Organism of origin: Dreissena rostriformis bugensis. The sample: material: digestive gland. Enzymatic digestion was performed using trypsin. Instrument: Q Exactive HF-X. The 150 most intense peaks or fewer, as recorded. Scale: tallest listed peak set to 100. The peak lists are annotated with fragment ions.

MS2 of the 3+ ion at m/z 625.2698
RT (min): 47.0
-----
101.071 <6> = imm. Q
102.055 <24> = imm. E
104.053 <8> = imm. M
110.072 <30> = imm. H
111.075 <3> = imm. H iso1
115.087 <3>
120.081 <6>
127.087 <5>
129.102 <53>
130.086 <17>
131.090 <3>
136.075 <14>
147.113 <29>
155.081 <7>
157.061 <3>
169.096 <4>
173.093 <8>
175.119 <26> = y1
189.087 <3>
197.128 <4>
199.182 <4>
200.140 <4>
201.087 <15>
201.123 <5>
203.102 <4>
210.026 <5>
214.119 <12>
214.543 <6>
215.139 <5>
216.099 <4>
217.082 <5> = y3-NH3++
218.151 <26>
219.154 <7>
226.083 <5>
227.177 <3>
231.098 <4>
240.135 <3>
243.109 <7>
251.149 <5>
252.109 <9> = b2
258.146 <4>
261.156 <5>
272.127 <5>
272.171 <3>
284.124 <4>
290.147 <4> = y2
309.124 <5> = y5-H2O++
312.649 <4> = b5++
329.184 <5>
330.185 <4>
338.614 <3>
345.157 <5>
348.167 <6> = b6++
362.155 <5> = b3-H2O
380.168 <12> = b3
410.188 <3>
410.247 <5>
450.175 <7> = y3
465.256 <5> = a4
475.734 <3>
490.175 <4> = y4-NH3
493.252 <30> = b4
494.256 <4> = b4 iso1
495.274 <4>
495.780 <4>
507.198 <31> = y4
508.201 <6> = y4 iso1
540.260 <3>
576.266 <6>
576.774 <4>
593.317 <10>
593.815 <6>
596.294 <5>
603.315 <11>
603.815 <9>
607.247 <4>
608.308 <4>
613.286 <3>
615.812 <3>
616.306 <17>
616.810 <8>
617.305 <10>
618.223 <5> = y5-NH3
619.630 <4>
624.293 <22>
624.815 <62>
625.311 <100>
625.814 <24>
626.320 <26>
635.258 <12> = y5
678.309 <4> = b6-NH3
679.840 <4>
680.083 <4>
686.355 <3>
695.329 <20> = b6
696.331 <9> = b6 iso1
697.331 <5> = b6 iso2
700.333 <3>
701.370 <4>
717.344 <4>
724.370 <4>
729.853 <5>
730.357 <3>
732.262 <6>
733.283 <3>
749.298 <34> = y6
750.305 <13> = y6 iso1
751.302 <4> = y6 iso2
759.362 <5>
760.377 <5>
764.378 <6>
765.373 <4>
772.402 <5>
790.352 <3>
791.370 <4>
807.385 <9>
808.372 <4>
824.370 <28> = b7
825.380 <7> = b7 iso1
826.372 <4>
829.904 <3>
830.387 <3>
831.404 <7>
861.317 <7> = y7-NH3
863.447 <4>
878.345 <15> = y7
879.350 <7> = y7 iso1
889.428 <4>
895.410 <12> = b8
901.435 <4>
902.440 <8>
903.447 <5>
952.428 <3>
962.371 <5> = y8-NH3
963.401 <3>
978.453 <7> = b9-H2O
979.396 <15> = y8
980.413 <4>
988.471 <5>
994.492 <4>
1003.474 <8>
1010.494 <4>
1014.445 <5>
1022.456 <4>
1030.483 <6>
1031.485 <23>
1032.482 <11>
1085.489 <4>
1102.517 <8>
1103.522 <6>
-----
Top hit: HNQLMAEATENQGC[Carbamidomethyl]DR (prob. 0.99)
PTMs: carbamidomethylation on C14 | Elemental formula: C72H116N26O29S2 | Calculated mass: 1872.7843 Da | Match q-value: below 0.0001 | Observed mass: 1872.788 Da | Residues the ladder does not order: H1-N2